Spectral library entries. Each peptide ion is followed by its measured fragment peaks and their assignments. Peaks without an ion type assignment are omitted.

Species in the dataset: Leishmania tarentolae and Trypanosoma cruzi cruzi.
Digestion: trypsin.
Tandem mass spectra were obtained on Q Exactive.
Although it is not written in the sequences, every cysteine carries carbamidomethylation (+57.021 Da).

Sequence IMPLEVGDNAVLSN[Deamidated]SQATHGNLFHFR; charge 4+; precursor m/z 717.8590
217.137 (83)[a2]  245.132 (30)[b2]  287.099 (9)[internal GDN]  322.187 (17)[y2]  340.187 (43)[internal PLE]
358.135 (8)[internal GDNA]  439.254 (25)[internal PLEV]  459.247 (18)[y3]  584.315 (7)[b5]  606.313 (12)[y4]
611.302 (17)[internal PLEVGD]  683.382 (9)[b6]  707.852 (41)[y12(2+)]  756.853 (8)[y13-NH3(2+)]  765.367 (43)[y13(2+)]
799.875 (10)[y14-H2O(2+)]  800.378 (15)[y14-H2O(2+) iso1]  808.883 (100)[y14(2+)]  833.441 (8)[y6]  856.417 (15)[y15-H2O(2+)]
865.426 (84)[y15(2+)]  890.463 (41)[y7]  914.961 (19)[y16(2+)]  969.475 (9)[b9]  1027.522 (34)[y8]
1040.508 (26)[b10]  1128.571 (20)[y9]  1139.580 (7)[b11]  1199.607 (15)[y10]
Est. probability: 98%

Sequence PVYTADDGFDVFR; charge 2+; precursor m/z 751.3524
120.080 (10)[immonium F]  136.075 (28)[immonium Y]  169.133 (100)[a2]  175.119 (22)[y1]  197.128 (62)[b2]
360.191 (12)[b3]  421.252 (14)[y3]  443.227 (7)[b4-H2O]  740.373 (30)[y6]  855.397 (20)[y7]
970.425 (19)[y8]  1041.465 (17)[y9]  1142.502 (20)[y10]  1143.511 (27)[y10 iso1]  1305.581 (50)[y11]
1404.623 (8)[y12]
Est. probability: 99%

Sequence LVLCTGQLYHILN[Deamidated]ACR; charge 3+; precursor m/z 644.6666
175.118 (17)[y1]  185.164 (100)[a2]  213.159 (60)[b2]  274.122 (15)[internal LC]  406.185 (32)[y3]
442.722 (14)[y7(2+)]  521.214 (12)[y4]  634.296 (38)[y5]  673.333 (24)[y11(2+)]  723.861 (59)[y12(2+)]
747.378 (33)[y6]  795.366 (16)[y13-NH3(2+)]  803.878 (64)[y13(2+)]  860.419 (68)[y14(2+)]  884.438 (54)[y7]
1047.499 (43)[y8]  1160.588 (15)[y9]  1345.654 (17)[y11]
Est. probability: 99%